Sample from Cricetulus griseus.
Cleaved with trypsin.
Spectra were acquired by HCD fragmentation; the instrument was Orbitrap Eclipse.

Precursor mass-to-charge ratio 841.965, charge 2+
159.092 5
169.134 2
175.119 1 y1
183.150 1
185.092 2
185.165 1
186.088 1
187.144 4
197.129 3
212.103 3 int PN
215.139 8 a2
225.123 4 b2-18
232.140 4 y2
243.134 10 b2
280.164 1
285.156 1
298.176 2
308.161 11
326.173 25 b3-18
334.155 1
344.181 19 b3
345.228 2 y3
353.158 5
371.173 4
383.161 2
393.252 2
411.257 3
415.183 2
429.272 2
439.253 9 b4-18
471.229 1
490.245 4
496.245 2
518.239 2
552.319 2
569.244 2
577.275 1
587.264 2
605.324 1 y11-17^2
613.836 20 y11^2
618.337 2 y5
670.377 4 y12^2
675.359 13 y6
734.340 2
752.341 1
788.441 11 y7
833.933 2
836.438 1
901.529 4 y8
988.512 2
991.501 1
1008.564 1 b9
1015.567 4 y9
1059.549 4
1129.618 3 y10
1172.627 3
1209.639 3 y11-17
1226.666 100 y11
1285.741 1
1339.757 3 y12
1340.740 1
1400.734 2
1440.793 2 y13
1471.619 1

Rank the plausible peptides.
ELTIPNNLIGC(cam)IIGR - 99%

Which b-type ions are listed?
b2, b3 and b9.

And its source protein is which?
Poly(rC)-binding protein 1 (Pcbp1, G3HXL1), residues 283 to 297.

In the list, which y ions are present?
y1, y2, y3, y5, y6, y7, y8, y9, y10, y11, y12 and y13.

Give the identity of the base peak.
Assignment for m/z 1226.666: y11, i.e. the last 11 residues (PNNLIGCIIGR), charge 1+.